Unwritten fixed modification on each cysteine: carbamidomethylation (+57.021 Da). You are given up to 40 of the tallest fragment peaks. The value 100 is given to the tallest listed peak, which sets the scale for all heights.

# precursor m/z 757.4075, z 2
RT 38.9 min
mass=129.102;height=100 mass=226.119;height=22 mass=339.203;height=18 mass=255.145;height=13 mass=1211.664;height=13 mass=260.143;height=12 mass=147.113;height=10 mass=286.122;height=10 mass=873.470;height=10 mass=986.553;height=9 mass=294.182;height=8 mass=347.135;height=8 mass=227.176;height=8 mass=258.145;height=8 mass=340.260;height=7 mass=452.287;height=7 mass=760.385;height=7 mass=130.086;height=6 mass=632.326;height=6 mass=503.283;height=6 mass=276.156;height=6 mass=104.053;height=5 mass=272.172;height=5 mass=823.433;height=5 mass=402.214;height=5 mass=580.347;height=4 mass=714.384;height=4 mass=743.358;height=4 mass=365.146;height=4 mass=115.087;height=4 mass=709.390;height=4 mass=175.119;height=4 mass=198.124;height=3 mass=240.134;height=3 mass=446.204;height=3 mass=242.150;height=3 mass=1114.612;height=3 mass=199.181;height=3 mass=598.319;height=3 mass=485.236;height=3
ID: (+43.01)-MKPQLLQENLEK (99%)
Theoretical neutral mass: 1512.7970 Da
Mass error: +2.3 ppm
Intensity explained: 65%
Order not fixed by the main ion series: M1-K2, N9-L10
Identified fragments: 104.053 -> immonium M, 129.102 -> y1-H2O, 130.086 -> y1-NH3, 147.113 -> y1, 258.145 -> y2-H2O, 276.156 -> y2, 286.122 -> b2-NH3, 339.203 -> int(PQL), 452.287 -> int(PQLL), 485.236 -> int(LQEN), 503.283 -> y4, 580.347 -> int(PQLLQ), 632.326 -> y5, 709.390 -> int(PQLLQE), 743.358 -> y6-NH3, 760.385 -> y6, 873.470 -> y7, 986.553 -> y8, 1114.612 -> y9, 1211.664 -> y10

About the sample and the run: The biological source of the sample is Homo sapiens. Experimental condition: clinical group: histologically normal; time: adult; material: CD4+ T cells; extract: basic reversed-phase peptide fractionation; method: basic reversed-phase fractionation, LTQ Orbitrap Velos; fraction: 05. Protease for the digest: trypsin. The fragments were produced by HCD.